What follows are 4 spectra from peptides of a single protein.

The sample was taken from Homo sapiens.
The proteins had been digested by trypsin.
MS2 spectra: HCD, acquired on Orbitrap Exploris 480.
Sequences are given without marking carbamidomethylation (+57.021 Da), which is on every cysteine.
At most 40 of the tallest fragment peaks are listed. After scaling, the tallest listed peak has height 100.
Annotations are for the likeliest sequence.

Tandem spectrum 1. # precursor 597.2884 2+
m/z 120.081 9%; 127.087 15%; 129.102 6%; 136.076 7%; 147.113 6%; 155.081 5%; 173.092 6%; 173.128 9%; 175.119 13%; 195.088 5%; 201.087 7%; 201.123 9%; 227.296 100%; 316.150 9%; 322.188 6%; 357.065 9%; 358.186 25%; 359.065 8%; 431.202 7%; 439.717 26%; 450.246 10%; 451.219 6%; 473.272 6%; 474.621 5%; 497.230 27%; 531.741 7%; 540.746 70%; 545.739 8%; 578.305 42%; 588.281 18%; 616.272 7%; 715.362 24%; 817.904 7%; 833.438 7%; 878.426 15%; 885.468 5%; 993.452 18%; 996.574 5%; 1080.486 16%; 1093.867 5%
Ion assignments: Imm-F (120.081) | Imm-Y (136.076) | a2 (173.128) | y1 (175.119) | b2 (201.123) | b3 (316.150) | y2 (322.188) | y5²⁺ (358.186) | y6-NH3²⁺ (431.202) | y6²⁺ (439.717) | y3 (450.246) | y7²⁺ (497.230) | y8-H2O²⁺ (531.741) | y8²⁺ (540.746) | y4 (578.305) | precursor-H2O²⁺ (588.281) | b5 (616.272) | y5 (715.362) | y6 (878.426) | y7 (993.452) | y8 (1080.486)
Call: ISDYHQQFR, probability 99%

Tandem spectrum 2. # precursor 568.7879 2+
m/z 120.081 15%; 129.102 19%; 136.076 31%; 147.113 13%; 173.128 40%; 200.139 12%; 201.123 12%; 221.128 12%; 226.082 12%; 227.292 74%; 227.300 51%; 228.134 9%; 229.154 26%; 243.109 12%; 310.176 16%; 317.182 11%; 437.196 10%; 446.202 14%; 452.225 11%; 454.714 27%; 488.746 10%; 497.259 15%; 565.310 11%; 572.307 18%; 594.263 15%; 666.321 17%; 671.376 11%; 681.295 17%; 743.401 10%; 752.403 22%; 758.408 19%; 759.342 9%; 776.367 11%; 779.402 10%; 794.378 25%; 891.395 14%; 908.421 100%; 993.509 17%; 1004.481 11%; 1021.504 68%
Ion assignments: internal-SI-CO (173.128) | internal-IN-CO (200.139) | internal-SI (201.123) | b2-NH3 (226.082) | internal-IN (228.134) | y2 (229.154) | b2 (243.109) | b8-NH3²⁺ (446.202) | internal-HSIN (452.225) | b8²⁺ (454.714) | b5 (594.263) | b6 (681.295) | b7-H2O (776.367) | b7 (794.378) | b8-NH3 (891.395) | b8 (908.421) | a9 (993.509) | b9-NH3 (1004.481) | b9 (1021.504)
Call: NQDVHSINLP, probability 99%

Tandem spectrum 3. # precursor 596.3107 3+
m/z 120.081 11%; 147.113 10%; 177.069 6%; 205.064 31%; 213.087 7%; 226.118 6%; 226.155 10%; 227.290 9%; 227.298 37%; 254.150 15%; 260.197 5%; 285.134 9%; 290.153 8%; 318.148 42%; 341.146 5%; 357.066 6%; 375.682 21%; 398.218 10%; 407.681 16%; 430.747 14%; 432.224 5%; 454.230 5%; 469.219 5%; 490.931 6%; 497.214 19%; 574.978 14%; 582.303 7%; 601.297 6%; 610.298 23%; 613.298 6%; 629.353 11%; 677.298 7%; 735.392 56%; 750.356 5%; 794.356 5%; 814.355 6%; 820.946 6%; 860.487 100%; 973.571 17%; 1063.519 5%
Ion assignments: Imm-F (120.081) | y1 (147.113) | a2 (177.069) | b2 (205.064) | internal-PD (213.087) | b3-CH4SO (254.150) | y2 (260.197) | internal-FH (285.134) | a3 (290.153) | b3 (318.148) | internal-PEN (341.146) | internal-FHI (398.218) | b7²⁺ (407.681) | y7²⁺ (430.747) | internal-IPEN (454.230) | internal-PDFH (497.214) | precursor-CH4SO³⁺ (574.978) | internal-PENLF (601.297) | internal-PDFHI (610.298) | b6-CH4SO (613.298) | y10²⁺ (629.353) | b6 (677.298) | y12²⁺ (735.392) | b7-CH4SO (750.356) | b7 (814.355) | y7 (860.487) | y8 (973.571)
Call: M(ox)GLPDFHIPENLFLK, probability 99%

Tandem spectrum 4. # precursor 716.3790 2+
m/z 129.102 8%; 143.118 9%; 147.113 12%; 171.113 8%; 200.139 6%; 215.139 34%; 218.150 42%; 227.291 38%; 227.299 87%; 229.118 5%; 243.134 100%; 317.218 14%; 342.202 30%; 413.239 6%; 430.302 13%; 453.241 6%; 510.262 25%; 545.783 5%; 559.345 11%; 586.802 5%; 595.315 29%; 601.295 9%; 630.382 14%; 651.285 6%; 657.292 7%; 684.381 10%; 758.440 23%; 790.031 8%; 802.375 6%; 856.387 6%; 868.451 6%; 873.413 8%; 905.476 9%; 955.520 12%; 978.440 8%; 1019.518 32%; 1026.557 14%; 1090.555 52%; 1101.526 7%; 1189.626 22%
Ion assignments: y1-H2O (129.102) | internal-VA-CO (143.118) | y1 (147.113) | internal-VA (171.113) | y2-H2O (200.139) | a2 (215.139) | y2 (218.150) | internal-EV (229.118) | b2 (243.134) | y3 (317.218) | b3 (342.202) | b4 (413.239) | y4 (430.302) | y8²⁺ (453.241) | y9²⁺ (510.262) | y10²⁺ (545.783) | y5 (559.345) | y11-NH3²⁺ (586.802) | y11²⁺ (595.315) | y6 (630.382) | b6-NH3 (657.292) | precursor-CH4SO²⁺ (684.381) | y7 (758.440) | b7 (802.375) | b8-NH3 (856.387) | b8 (873.413) | y8 (905.476) | y9-CH4SO (955.520) | y9 (1019.518) | y10-CH4SO (1026.557) | y10 (1090.555) | y11 (1189.626)
Call: LEVANM(ox)QAELVAK, probability 99%

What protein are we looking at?
Apolipoprotein B-100 (APOB, P04114).